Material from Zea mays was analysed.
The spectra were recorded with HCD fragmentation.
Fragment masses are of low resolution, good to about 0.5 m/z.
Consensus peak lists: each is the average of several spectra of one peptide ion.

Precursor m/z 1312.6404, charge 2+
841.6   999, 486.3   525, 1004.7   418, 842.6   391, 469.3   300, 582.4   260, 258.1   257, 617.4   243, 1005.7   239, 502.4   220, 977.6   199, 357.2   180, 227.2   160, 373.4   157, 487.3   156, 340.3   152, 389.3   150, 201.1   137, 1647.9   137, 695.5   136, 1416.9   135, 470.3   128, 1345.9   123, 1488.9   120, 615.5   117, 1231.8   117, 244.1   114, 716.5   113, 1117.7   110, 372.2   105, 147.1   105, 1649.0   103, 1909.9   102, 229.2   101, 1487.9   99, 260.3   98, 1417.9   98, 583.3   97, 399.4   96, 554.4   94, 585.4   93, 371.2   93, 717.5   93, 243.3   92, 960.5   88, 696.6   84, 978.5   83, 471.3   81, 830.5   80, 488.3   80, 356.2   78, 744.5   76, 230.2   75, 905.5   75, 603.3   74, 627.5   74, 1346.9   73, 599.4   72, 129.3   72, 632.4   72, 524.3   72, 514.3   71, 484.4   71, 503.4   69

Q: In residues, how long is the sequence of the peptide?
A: Residues: 22.

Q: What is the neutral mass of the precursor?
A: 2623.266 Da, obtained as 2 × (m/z − 1.00728).

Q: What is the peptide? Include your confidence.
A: DIQEMVNFC[Carbamidomethyl]AANNIYPEIEIIK
Confidence: very high, 99%
Other possibilities: none in contention

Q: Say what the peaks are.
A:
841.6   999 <y7>, 486.3   525 <b4>, 1004.7   418 <y8>, 842.6   391 <y7 isotope>, 469.3   300 <b4-NH3>, 582.4   260 <?>, 258.1   257 <?>, 617.4   243 <b5>, 1005.7   239 <y8 isotope>, 502.4   220 <y4>, 977.6   199 <b8>, 357.2   180 <b3>, 227.2   160 <?>, 373.4   157 <y3>, 487.3   156 <b4 isotope>, 340.3   152 <b3-NH3>, 389.3   150 <?>, 201.1   137 <a2>, 1647.9   137 <y14>, 695.5   136 <?>, 1416.9   135 <y12>, 470.3   128 <b4-NH3 isotope>, 1345.9   123 <y11>, 1488.9   120 <?>, 615.5   117 <y5>, 1231.8   117 <y10>, 244.1   114 <?>, 716.5   113 <b6>, 1117.7   110 <y9>, 372.2   105 <?>, 147.1   105 <y1>, 1649.0   103 <y14 isotope>, 1909.9   102 <?>, 229.2   101 <b2>, 1487.9   99 <y13>, 260.3   98 <y2>, 1417.9   98 <y12 isotope>, 583.3   97 <?>, 399.4   96 <?>, 554.4   94 <?>, 585.4   93 <?>, 371.2   93 <?>, 717.5   93 <?>, 243.3   92 <y2-NH3>, 960.5   88 <b8-NH3>, 696.6   84 <?>, 978.5   83 <b8 isotope>, 471.3   81 <?>, 830.5   80 <b7>, 488.3   80 <?>, 356.2   78 <?>, 744.5   76 <y6>, 230.2   75 <?>, 905.5   75 <?>, 603.3   74 <?>, 627.5   74 <?>, 1346.9   73 <y11 isotope>, 599.4   72 <b5-H2O>, 129.3   72 <y1-H2O>, 632.4   72 <?>, 524.3   72 <?>, 514.3   71 <?>, 484.4   71 <y4-H2O>, 503.4   69 <y4 isotope>

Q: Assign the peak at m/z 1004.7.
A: The annotation at m/z 1004.7 is y8, which stands for the last 8 residues (YPEIEIIK), charge 1+.

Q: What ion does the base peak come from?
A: m/z 841.6 is labelled y7, which refers to the last 7 residues (PEIEIIK), charge 1+.